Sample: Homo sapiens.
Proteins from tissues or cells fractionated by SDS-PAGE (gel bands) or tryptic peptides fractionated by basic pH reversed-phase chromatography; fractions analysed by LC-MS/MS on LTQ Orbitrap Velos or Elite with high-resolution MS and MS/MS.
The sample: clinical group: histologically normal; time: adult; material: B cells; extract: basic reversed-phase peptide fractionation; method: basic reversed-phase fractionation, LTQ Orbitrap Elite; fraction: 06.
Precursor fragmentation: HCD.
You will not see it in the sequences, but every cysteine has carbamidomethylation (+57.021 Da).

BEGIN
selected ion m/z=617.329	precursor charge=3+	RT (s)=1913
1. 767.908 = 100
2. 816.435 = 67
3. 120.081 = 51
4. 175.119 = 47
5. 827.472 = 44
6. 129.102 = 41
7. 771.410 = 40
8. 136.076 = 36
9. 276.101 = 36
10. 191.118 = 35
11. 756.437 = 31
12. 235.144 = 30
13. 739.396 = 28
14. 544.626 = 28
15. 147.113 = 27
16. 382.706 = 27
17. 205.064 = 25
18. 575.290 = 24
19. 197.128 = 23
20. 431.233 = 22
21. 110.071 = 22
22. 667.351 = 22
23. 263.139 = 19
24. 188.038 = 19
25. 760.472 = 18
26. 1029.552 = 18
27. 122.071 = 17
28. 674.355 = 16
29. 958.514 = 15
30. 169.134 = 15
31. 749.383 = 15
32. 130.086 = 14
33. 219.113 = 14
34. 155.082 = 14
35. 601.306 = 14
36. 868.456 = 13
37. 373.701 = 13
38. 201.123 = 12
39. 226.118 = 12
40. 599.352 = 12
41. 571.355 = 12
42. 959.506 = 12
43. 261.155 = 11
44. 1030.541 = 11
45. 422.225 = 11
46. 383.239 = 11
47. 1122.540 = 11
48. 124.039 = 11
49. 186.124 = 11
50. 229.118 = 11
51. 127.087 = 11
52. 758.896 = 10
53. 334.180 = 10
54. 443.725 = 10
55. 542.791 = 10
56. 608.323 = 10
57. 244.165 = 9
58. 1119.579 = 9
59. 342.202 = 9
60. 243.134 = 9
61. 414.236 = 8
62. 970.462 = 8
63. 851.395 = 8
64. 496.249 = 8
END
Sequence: FAPGTTRPGPPPVSQGQR [confident, 99%]
Elemental formula: C81H128N26O24
Theoretical neutral mass: 1848.9595 Da
Explained intensity: 35%
Bonds covered: 7 of 17
Source protein: Nuclear factor of activated T-cells, cytoplasmic 2 (NFATC2, Q13469)
Taxon: Homo sapiens
Measured neutral mass: 1848.965 Da
Order taken from the database: F1-A2, T5-P10, V13-Q17
Peak assignments: 175.119 -> y1 +R | 674.355 -> y6 | 771.410 -> y7 +P | 868.456 -> y8 +P | 739.396 -> y14(2+) | 767.908 -> y15(2+) +G | 816.435 -> y16(2+) +P | 544.626 -> y16(3+) | 219.113 -> b2 +FA | 758.896 -> y15-H2O(2+) | 191.118 -> a2 | 226.118 -> APG internal | 120.081 -> imm. F
Apparently also in the isolation window: GM(+15.99)AMAGQSPVLR [z=2] - 205.064 -> b2 | 276.101 -> b3 | 571.355 -> y5 | 756.437 -> y7 | 827.472 -> y8 | 958.514 -> y9 | 1029.552 -> y10